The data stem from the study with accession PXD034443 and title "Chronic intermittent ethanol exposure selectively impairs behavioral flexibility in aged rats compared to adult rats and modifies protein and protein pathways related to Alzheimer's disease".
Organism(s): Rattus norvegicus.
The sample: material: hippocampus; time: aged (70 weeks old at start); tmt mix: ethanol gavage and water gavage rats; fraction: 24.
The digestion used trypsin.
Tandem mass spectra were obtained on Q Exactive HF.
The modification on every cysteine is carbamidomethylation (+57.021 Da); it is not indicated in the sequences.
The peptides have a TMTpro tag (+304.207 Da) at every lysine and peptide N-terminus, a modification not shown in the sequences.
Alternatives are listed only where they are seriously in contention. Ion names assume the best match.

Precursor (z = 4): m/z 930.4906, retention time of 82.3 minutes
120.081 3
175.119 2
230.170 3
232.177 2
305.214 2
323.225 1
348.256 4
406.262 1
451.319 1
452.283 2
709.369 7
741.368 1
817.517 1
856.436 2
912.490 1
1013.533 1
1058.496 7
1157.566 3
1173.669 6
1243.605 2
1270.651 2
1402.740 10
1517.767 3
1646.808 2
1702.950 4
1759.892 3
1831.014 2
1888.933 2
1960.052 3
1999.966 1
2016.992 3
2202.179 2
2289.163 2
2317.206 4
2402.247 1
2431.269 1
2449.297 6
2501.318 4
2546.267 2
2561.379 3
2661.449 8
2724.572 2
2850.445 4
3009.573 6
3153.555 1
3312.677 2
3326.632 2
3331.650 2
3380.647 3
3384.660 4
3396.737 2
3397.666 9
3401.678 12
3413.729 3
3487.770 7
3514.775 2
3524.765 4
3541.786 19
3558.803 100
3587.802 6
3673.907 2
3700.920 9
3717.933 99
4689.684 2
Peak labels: y1 175.119, y5 741.368, y6 1173.669, y8 1402.740, y9 1517.767, y10 1646.808, y11 1759.892, y12 1888.933, y13 2016.992, y14 2449.297, y16 2661.449, b1 406.262, b4 709.369, b5 856.436, b7 1058.496, b8 1157.566, b9 1270.651, b10 1702.950, b11 1831.014, b12 1960.052, b14 2202.179, b15 2317.206, b16 2431.269, b17 2546.267, y13-NH3 1999.966, imm(F) 120.081, tag ion 305.214
Sequence: TSTDFSDVIKQELEDNDKYQQFR
Match confidence: firm
Other possibilities: none
Modifications: only the fixed ones
Monoisotopic mass: 3717.9308 Da
Matched intensity: 22%
Bonds covered: 16 of 22
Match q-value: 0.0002